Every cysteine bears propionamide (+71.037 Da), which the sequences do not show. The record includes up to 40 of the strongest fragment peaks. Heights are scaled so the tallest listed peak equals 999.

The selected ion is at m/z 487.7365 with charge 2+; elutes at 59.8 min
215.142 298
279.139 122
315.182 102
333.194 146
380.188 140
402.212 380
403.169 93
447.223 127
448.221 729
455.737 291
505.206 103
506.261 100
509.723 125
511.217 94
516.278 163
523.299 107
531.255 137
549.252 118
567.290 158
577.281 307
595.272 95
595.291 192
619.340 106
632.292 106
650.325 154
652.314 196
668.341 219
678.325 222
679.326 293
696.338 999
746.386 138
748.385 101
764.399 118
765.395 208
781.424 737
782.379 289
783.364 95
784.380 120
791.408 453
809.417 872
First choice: KGFDFTLM(ox) (0.99)
Mods: oxidation on M8
Molecular formula: C45H67N9O13S
Share of listed intensity explained: 64%
Termini: one end was not made by the enzyme
Residues whose order the peaks leave open: K1-F3
What each peak is:
- b6, 696.34
- b7, 809.42
- a7, 781.42
- b4, 448.22
- b7-H2O, 791.41
- b5-H2O, 577.28
- y2-CH4SO, 215.14
- parent-CH4SO^2+, 455.74
- y7-CH4SO, 782.38
- b6-H2O, 678.33
- a6, 668.34
- b5, 595.29
- b3, 333.19
- y3, 380.19
- y2, 279.14
- b3-H2O, 315.18

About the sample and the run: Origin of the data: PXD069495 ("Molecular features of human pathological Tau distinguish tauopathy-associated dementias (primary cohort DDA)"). Organism: Homo sapiens. Experimental condition: material: cerebral cortex; clinical group: chronic traumatic encephalopathy; extract: sarkosyl-insoluble fraction. Digest: trypsin. The instrument was timsTOF Pro.